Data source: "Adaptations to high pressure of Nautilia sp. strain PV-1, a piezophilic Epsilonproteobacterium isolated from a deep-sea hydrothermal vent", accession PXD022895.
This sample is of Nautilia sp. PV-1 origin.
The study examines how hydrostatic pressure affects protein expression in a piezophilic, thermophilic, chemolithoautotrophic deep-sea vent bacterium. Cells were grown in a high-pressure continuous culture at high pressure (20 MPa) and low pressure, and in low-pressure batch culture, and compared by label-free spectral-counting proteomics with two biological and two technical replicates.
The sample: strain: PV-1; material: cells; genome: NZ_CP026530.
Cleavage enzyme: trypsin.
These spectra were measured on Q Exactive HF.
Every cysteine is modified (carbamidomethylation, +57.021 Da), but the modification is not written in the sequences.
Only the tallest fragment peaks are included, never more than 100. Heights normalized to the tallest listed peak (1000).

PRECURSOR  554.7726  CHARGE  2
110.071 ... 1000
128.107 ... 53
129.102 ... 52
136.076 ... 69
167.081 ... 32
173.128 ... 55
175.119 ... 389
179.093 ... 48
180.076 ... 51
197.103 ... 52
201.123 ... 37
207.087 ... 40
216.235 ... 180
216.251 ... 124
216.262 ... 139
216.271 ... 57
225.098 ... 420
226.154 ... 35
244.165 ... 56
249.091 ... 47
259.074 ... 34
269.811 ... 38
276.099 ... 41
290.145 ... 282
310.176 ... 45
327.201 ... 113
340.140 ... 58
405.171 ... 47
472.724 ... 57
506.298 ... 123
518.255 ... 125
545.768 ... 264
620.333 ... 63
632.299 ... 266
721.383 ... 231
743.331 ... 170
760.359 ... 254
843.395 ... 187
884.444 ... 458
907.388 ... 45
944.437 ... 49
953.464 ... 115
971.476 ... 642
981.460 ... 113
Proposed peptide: HSYTSSSALR
Posterior probability: 99%
Modified residues: none
Elemental formula: C46H73N15O17
Monoisotopic mass: 1107.5309 Da
Precursor mass error: -0.2 ppm
Bond coverage: 5 of 9
Neutral mass: 1107.531 Da
Matched peaks: Imm-H = 110.071 | y9 = 971.476 | y8 = 884.444 | b2 = 225.098 | y1 = 175.119 | parent-H2O²⁺ = 545.768 | y7 = 721.383 | y9-H2O = 953.464 | Imm-Y = 136.076 | y6 = 620.333 | a2 = 197.103 | b2-H2O = 207.087